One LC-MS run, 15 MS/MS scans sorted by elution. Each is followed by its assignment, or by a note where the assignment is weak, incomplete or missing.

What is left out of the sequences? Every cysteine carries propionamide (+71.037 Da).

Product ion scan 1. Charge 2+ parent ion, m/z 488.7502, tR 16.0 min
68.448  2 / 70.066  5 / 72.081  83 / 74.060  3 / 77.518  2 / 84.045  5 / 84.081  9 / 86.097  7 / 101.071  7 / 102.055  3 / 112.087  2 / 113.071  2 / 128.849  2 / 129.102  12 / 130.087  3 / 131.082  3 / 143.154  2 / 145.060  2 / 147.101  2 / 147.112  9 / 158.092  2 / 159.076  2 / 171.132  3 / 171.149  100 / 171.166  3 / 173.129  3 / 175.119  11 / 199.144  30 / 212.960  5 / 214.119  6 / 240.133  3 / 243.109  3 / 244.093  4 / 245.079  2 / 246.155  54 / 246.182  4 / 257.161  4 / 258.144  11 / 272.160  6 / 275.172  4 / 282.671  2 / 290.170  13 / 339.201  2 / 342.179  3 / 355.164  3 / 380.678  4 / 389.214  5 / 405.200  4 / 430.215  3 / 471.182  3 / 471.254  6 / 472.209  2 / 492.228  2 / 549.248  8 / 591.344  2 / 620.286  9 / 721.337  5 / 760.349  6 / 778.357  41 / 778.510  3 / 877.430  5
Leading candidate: VVGTAGSDE[Methyl]K - probable, 90%
PTMs: methylation on E9; Error: -1.5 ppm; Share of listed intensity explained: 68%; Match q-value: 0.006; Measured neutral mass: 975.486 Da; Stretches of unproven order: none
Ions assigned:
72.081	imm. V
74.060	imm. T
84.081	imm. K-NH3
129.102	y1-H2O
130.087	y1-NH3
131.082	int(GT-CO)
145.060	int(GS)
147.112	y1
159.076	int(GT)
171.149	a2
199.144	b2
240.133	int(VGT-H2O)
258.144	int(VGT)
272.160	y2-H2O
290.170	y2
339.201	b4-H2O
380.678	y8-H2O++
405.200	y3
430.215	y9-H2O++
492.228	y4
549.248	y5
620.286	y6
721.337	y7
760.349	y8-H2O
778.357	y8
877.430	y9

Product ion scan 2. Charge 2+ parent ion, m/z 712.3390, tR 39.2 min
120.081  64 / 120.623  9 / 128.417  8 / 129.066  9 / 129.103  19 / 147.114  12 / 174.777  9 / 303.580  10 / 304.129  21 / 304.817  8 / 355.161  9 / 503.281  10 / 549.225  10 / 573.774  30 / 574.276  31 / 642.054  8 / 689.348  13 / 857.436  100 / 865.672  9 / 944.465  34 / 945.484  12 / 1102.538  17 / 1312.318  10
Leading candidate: SSFGTSPAADNLEK - probable, 90%
PTMs: none; Error: +0.5 ppm; Share of listed intensity explained: 67%; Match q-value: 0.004; Measured neutral mass: 1422.663 Da; Stretches of unproven order: S1-F3, G4-T5, P7-A8, A9-D10, N11-E13
Ions assigned:
120.081	imm. F
129.103	y1-H2O
147.114	y1
304.129	b3-H2O
355.161	int(PAAD)
503.281	y4
549.225	b6-H2O
689.348	y6
857.436	y8
944.465	y9
1102.538	y11

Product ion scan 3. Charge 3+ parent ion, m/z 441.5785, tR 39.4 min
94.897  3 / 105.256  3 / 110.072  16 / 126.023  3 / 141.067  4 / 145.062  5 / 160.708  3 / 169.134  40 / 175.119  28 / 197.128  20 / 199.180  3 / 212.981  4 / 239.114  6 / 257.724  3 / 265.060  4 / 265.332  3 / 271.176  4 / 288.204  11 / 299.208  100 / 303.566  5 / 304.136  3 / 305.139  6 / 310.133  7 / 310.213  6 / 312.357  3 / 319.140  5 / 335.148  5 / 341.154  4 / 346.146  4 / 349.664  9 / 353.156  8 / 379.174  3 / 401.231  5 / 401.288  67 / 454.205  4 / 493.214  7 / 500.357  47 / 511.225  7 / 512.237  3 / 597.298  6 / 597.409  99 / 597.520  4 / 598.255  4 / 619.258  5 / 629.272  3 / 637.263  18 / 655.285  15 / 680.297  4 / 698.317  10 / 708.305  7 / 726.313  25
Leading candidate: SQHTGSGAPVLLR - confident, 99%
PTMs: none; Error: +2.6 ppm; Share of listed intensity explained: 83%; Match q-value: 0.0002; Measured neutral mass: 1321.714 Da; Stretches of unproven order: S1-H3
Ions assigned:
110.072	imm. H
145.062	int(GS)
169.134	int(PV-CO)
175.119	y1
197.128	int(PV)
239.114	int(HT)
271.176	y2-NH3
288.204	y2
299.208	y5++
310.213	int(PVL)
319.140	b7-H2O++
335.148	b3-H2O
353.156	b3
401.288	y3
454.205	b4
493.214	b5-H2O
500.357	y4
511.225	b5
597.409	y5
598.255	b6
637.263	b7-H2O
655.285	b7
708.305	b8-H2O
726.313	b8

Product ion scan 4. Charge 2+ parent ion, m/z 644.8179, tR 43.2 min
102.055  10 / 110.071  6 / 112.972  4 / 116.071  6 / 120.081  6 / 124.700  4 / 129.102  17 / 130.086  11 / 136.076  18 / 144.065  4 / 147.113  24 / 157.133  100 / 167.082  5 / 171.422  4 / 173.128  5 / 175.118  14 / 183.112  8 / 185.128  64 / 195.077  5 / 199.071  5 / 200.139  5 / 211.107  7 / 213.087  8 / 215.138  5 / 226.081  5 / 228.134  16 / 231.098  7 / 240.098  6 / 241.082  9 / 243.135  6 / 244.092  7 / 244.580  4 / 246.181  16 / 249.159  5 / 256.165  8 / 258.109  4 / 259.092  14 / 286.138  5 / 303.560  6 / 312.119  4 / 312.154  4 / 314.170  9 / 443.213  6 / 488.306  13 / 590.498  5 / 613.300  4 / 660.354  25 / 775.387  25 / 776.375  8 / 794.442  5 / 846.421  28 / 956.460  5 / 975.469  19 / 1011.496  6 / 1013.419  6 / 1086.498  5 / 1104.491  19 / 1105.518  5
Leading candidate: ALEEAN[Deamidated]GDLEVK - confident, 99%
PTMs: deamidation on N6; Error: +1.4 ppm; Share of listed intensity explained: 64%; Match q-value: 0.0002; Measured neutral mass: 1287.621 Da; Stretches of unproven order: A1-L2, G7-D8, L9-E10
Ions assigned:
102.055	imm. E
129.102	y1-H2O
130.086	y1-NH3
147.113	y1
157.133	a2
185.128	b2
215.138	int(LE-CO)
231.098	int(EE-CO)
241.082	int(EE-H2O)
243.135	int(LE)
244.092	int(AN[Deamidated]G)
246.181	y2
259.092	int(EE)
286.138	int(GDL)
314.170	b3
443.213	b4
488.306	y4
660.354	y6
775.387	y7
846.421	y8
975.469	y9
1086.498	y10-H2O

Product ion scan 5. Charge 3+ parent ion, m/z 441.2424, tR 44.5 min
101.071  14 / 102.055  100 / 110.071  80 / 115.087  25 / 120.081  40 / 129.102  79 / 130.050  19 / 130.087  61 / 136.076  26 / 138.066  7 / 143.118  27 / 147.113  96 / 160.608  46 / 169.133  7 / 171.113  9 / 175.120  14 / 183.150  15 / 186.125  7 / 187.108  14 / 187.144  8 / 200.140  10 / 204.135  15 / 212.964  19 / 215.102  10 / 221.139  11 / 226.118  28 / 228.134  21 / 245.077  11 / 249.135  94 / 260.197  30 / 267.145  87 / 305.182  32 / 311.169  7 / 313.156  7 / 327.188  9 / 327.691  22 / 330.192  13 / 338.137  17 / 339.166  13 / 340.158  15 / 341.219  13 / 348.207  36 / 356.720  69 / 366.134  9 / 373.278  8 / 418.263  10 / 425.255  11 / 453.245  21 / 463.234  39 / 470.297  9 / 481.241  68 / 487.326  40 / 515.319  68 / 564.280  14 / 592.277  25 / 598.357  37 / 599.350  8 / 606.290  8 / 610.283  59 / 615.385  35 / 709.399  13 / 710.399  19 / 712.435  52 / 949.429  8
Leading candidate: H[Oxidation]LVDEPQNLIK - likely, 70%
Measured neutral mass: 1320.705 Da
Ions assigned:
101.071	imm. Q
102.055	imm. E
110.071	imm. H
129.102	y1-H2O
130.087	y1-NH3
147.113	y1
187.108	int(VD-CO)
187.144	y3++
200.140	int(NL-CO)
215.102	int(VD)
226.118	int(PQ)
228.134	int(NL)
245.077	int(DE)
249.135	b2-H2O
260.197	y2
267.145	b2
341.219	int(NLI)
348.207	b3-H2O
356.720	y6++
373.278	y3
453.245	a4
463.234	b4-H2O
470.297	y4-NH3
481.241	b4
487.326	y4
592.277	b5-H2O
598.357	y5-NH3
610.283	b5
615.385	y5
712.435	y6
949.429	b8

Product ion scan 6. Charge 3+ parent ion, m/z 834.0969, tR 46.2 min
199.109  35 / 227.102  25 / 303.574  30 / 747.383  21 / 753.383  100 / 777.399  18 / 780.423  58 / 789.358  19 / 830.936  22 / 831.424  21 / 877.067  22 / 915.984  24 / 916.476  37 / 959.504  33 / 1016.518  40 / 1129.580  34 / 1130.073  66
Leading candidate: LGAPENSGISTLEHGQKPPPTPSGK at M+1 - likely, 70%; alternatively LGAPEN[Deamidated]SGISTLEHGQKPPPTPSGK - unlikely, 20%
Measured neutral mass: 2499.269 Da (M+1 peak)
Ions assigned (first sequence):
753.383	y22+++
780.423	y8
830.936	y16++
915.984	y18++
959.504	y19++
1016.518	y20++
1129.580	y22++
1130.073	y22++ M+1

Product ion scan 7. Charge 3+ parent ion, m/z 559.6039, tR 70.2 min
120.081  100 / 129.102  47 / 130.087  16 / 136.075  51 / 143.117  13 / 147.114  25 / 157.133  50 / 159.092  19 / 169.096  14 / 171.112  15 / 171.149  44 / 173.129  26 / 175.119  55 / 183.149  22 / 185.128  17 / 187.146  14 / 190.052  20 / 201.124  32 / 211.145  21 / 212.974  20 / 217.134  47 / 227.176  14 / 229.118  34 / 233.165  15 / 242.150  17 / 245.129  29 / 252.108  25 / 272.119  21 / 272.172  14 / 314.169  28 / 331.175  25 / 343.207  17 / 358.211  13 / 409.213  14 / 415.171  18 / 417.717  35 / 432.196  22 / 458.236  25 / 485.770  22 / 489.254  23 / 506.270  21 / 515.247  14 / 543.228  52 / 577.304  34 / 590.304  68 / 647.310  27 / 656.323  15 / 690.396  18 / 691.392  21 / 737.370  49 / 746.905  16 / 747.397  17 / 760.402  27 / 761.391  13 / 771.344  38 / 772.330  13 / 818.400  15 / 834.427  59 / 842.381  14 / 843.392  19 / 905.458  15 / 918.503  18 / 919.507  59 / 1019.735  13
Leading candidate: HNYQLDAPFTWQR at M+1 - confident, 98%
PTMs: none; Share of listed intensity explained: 41%; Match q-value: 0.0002; Measured neutral mass: 1675.790 Da (M+1 peak); Stretches of unproven order: H1-N2, W11-Q12
Ions assigned:
120.081	imm. F
136.075	imm. Y
159.092	imm. W
175.119	y1
245.129	y3++
252.108	b2
272.119	b4++
415.171	b3
417.717	y6++
489.254	y3
543.228	b4
590.304	y4
656.323	b5
737.370	y5
771.344	b6
834.427	y6
842.381	b7
843.392	b7 M+1
905.458	y7

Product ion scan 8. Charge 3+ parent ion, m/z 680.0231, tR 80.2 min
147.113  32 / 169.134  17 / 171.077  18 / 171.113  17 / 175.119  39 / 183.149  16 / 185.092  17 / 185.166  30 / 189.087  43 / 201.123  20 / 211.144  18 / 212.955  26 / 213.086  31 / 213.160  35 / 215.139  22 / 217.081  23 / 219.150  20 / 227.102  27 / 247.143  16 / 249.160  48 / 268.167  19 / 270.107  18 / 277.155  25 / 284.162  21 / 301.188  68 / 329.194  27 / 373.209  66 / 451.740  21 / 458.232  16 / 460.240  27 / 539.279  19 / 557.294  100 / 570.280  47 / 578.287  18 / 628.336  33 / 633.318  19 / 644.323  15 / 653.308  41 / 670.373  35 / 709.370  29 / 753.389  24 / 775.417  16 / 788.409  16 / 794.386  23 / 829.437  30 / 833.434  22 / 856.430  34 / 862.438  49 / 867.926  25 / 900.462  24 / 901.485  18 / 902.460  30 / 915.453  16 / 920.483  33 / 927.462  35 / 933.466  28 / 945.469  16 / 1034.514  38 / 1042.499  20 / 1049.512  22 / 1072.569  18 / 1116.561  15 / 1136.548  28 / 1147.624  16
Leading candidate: LYTEAPLLSESYLPSPEK at M+1 - confident, 99%
PTMs: none; Share of listed intensity explained: 31%; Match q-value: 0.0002; Measured neutral mass: 2037.047 Da (M+1 peak); Stretches of unproven order: L1-Y2, T3-A5, P6-L7, P16-E17
Ions assigned:
147.113	y1
249.160	a2
277.155	b2
373.209	y3
451.740	y8-H2O++
460.240	y4
539.279	y5-H2O
557.294	y5
578.287	b5
670.373	y6
788.409	b7
833.434	y7
901.485	b8
902.460	y8-H2O
920.483	y8
1049.512	y9
1136.548	y10

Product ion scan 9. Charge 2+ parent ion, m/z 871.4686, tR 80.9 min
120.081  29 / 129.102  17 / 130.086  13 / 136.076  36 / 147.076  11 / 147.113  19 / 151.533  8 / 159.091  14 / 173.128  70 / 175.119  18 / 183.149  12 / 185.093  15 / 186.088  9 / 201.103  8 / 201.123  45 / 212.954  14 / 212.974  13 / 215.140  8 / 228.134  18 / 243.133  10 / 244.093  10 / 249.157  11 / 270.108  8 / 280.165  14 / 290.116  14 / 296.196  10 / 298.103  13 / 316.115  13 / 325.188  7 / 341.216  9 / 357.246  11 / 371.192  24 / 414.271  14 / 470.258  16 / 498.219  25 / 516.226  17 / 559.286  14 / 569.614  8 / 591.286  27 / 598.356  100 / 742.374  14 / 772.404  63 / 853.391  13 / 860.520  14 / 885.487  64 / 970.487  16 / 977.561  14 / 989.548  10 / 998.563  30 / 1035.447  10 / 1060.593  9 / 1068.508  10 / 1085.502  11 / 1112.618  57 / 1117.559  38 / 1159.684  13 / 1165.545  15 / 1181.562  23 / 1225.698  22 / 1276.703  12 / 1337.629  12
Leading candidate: TVEDALNILCPSGPIK at M+1 - confident, 99%
PTMs: only the fixed ones; Share of listed intensity explained: 52%; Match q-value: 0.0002; Measured neutral mass: 1740.923 Da (M+1 peak); Stretches of unproven order: T1-V2, E3-A5, P11-S12, P14-I15
Ions assigned:
129.102	y1-H2O
130.086	y1-NH3
147.113	y1
173.128	a2
185.093	int(PS)
201.123	b2
228.134	int(LN)
298.103	int(EDA-H2O)
316.115	int(EDA)
341.216	int(LNI)
357.246	y3
414.271	y4
498.219	b5-H2O
516.226	b5
598.356	y6
772.404	y7
885.487	y8
998.563	y9
1112.618	y10
1225.698	y11

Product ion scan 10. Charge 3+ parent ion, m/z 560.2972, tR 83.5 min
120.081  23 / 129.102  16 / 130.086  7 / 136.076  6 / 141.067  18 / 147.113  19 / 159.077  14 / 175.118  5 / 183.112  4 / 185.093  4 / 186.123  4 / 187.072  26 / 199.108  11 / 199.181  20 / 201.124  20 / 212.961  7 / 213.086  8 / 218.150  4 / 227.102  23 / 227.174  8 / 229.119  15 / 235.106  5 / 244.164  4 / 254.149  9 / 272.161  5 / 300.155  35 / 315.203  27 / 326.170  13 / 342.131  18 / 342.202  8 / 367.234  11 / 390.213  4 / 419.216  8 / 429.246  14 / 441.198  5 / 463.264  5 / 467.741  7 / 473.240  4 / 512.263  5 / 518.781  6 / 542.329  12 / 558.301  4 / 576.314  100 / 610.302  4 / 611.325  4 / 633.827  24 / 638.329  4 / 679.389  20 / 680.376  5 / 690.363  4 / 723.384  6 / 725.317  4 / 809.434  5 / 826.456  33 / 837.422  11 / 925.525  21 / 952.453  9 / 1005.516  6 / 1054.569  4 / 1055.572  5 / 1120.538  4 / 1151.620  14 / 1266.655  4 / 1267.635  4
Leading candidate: ADLLDPEVFHLNPAK - likely, 75%
Measured neutral mass: 1677.870 Da
Ions assigned:
120.081	imm. F
129.102	y1-H2O
130.086	y1-NH3
147.113	y1
159.077	a2
185.093	int(DP-CO)
187.072	b2
199.108	int(PE-CO)
199.181	int(LL-CO)
201.124	y2-NH3
213.086	int(DP)
218.150	y2
227.102	int(PE)
227.174	int(LL)
229.119	int(DL)
272.161	a3
300.155	b3
315.203	y3
326.170	int(LDP)
342.131	int(DPE)
342.202	int(DLL)
429.246	y4
441.198	int(DPEV)
463.264	y8++
473.240	int(PEVF)
512.263	int(FHLN)
518.781	y9-H2O++
542.329	y5
576.314	y10++
610.302	int(PEVFH)
633.827	y11++
679.389	y6
690.363	y12++
723.384	int(PEVFHL)
809.434	y7-NH3
826.456	y7
925.525	y8
1054.569	y9
1055.572	y9 M+1
1151.620	y10
1266.655	y11

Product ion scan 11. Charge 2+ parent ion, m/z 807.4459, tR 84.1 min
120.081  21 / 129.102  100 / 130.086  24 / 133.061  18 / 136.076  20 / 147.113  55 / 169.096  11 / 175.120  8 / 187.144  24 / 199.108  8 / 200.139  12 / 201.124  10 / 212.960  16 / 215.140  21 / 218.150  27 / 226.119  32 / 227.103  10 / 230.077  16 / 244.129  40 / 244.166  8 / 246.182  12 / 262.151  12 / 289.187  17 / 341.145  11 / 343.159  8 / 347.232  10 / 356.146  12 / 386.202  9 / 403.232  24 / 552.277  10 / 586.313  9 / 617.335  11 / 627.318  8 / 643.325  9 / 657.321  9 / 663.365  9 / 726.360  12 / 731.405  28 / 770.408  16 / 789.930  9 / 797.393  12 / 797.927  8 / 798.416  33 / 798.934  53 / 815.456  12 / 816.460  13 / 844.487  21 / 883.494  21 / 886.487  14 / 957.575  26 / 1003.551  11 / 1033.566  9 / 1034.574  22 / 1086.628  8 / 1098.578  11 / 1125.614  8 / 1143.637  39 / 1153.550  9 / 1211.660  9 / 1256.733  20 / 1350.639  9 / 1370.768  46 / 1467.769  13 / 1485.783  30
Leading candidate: KN[Deamidated]NLGELINTLNAAK - probable, 95%
PTMs: deamidation on N2; Error: -0.7 ppm; Share of listed intensity explained: 68%; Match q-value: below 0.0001; Measured neutral mass: 1612.877 Da; Stretches of unproven order: N9-T10
Ions assigned:
129.102	y1-H2O
130.086	y1-NH3
147.113	y1
187.144	int(TL-CO)
200.139	y2-H2O
201.124	y2-NH3
215.140	int(TL)
218.150	y2
226.119	b2-H2O
227.103	b2-NH3
230.077	int(N[Deamidated]N)
244.129	b2
289.187	y3
341.145	b3-NH3
343.159	int(N[Deamidated]NL)
386.202	y4-NH3
403.232	y4
657.321	b6
663.365	b12++
731.405	y7
770.408	b7
798.934	p-NH3++
844.487	y8
883.494	b8
957.575	y9
1086.628	y10
1098.578	b10
1125.614	y11-H2O
1143.637	y11
1211.660	b11
1256.733	y12
1370.768	y13
1467.769	b14
1485.783	y14

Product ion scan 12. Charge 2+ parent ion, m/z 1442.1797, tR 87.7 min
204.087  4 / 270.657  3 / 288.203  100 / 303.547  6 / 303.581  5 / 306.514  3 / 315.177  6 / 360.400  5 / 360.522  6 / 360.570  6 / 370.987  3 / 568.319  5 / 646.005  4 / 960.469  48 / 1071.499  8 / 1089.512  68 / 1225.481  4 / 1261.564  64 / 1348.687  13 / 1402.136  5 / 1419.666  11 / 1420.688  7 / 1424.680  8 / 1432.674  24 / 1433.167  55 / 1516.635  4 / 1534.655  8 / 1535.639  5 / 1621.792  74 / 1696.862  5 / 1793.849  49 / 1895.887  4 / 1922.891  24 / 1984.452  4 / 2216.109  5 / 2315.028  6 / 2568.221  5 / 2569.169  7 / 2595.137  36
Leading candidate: GTRPGVPFFFLEASDGDEPGTTNSDLR at M+1 - probable, 90%
PTMs: none; Share of listed intensity explained: 84%; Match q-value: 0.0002; Measured neutral mass: 2882.345 Da (M+1 peak); Stretches of unproven order: G1-R3, P4-V6, P7-E12, A13-D15, G16-D17, P19-D25, L26-R27
Ions assigned:
288.203	y2
315.177	b3
568.319	b6
960.469	y9
1071.499	y10-H2O
1089.512	y10
1261.564	y12
1348.687	b12
1432.674	p-H2O++
1433.167	p-NH3++
1516.635	y15-H2O
1534.655	y15
1621.792	b15
1793.849	b17
1922.891	b18
2315.028	y21
2595.137	b25

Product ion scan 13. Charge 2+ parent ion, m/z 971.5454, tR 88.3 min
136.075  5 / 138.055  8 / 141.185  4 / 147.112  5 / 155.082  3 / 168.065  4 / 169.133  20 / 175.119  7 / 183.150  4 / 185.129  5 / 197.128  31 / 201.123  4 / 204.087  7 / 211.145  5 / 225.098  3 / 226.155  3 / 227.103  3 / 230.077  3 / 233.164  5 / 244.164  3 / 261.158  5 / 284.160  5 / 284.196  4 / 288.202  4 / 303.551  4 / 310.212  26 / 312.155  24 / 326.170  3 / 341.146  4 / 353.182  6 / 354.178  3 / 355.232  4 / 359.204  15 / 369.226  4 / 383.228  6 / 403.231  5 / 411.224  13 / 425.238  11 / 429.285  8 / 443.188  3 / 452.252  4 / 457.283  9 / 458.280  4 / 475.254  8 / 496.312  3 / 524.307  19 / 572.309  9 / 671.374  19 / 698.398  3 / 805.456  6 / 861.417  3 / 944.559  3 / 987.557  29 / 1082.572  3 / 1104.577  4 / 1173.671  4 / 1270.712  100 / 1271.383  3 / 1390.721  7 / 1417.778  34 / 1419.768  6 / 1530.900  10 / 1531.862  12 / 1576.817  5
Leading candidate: VDPVLFPSVPLFTAVPSR at M+1 - confident, 98%
PTMs: none; Share of listed intensity explained: 66%; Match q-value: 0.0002; Measured neutral mass: 1941.076 Da (M+1 peak); Stretches of unproven order: V1-P3, S8-V9, P10-V15, P16-S17
Ions assigned:
169.133	int(PV-CO)
175.119	y1
183.150	int(PL-CO)
197.128	int(PV)
211.145	int(PL)
233.164	int(LF-CO)
261.158	int(LF)
284.160	a3
310.212	int(PVL)
312.155	b3
359.204	y3
383.228	a4
411.224	b4
425.238	int(DPVL)
457.283	int(PVLF)
496.312	a5
524.307	b5
671.374	b6
987.557	y9
1173.671	y11
1270.712	y12
1417.778	y13

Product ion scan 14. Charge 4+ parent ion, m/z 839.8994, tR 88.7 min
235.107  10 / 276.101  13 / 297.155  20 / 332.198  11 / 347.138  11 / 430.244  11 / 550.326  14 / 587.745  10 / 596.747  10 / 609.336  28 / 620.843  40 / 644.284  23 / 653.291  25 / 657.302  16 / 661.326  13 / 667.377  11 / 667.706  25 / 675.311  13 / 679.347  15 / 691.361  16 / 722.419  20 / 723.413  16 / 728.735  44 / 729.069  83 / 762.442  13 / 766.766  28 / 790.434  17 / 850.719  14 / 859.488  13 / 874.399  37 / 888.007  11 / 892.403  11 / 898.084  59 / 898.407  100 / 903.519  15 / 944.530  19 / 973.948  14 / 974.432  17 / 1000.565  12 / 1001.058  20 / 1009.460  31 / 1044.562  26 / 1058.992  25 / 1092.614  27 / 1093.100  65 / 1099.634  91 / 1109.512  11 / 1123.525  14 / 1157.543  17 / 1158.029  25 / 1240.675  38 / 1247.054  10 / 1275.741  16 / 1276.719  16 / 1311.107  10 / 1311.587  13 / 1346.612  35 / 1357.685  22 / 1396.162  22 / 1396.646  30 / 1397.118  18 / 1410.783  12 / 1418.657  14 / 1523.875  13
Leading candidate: AQM[Oxidation]QTVPNAGHWVHSDRPQDFMAAVQSFLA at M+1 - possible, 55%
Measured neutral mass: 3355.568 Da (M+1 peak)
Ions assigned:
332.198	y3-H2O
347.138	b3
657.302	b6-H2O
675.311	b6
850.719	b22+++
874.399	b23+++
898.084	b24+++
1311.107	b23++
1346.612	b24++
1396.162	b25++
1418.657	b13-H2O

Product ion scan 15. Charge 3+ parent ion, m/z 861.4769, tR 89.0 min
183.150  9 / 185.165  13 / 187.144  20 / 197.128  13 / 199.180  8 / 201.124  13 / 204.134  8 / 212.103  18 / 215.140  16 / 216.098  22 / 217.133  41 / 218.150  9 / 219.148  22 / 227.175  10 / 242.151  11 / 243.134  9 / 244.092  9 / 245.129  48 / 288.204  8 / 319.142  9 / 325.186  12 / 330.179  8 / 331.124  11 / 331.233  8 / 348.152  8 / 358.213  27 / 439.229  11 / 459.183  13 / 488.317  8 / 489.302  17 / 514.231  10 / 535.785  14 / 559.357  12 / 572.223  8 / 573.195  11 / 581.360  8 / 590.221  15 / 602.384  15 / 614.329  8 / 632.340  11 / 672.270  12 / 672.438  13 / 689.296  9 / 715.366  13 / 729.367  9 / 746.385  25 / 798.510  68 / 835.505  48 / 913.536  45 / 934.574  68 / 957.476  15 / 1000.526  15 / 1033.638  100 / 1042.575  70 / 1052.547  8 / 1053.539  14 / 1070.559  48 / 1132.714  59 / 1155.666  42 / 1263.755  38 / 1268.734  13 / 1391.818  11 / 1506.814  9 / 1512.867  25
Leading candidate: TLQW[Trp->Kynurenin]VNPNLPFLLEDPVLSAIAK - probable, 85%
PTMs: oxidation to kynurenine on W4; Error: -2.6 ppm; Share of listed intensity explained: 43%; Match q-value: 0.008; Measured neutral mass: 2581.409 Da; Stretches of unproven order: T1-L2, Q3-V5, P7-N8, P10-F11, P16-V17, S19-A20, A22-K23
Ions assigned:
187.144	a2
197.128	b2-H2O
201.124	y2-NH3
215.140	b2
218.150	y2
325.186	b3-H2O
331.233	y3
358.213	int(LPF)
439.229	int(NPNL)
489.302	y5
602.384	y6
614.329	b5-H2O
632.340	b5
715.366	int(PFLLED)
729.367	b6-NH3
746.385	b6
798.510	y8
913.536	y9
957.476	b8
1042.575	y10
1052.547	b9-H2O
1053.539	b9-NH3
1070.559	b9
1155.666	y11
1268.734	y12
1512.867	y14

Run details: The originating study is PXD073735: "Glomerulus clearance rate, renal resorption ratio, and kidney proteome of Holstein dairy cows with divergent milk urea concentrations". The sample was taken from Bos taurus. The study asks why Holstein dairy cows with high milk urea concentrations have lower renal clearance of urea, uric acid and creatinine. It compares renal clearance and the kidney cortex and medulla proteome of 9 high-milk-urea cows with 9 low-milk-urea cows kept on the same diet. Sample conditions: strain: German Holstein; material: kidney cortex and medulla; medium: total mixed ration, 15% crude protein. Cleaved with trypsin. Measured on Q Exactive HF.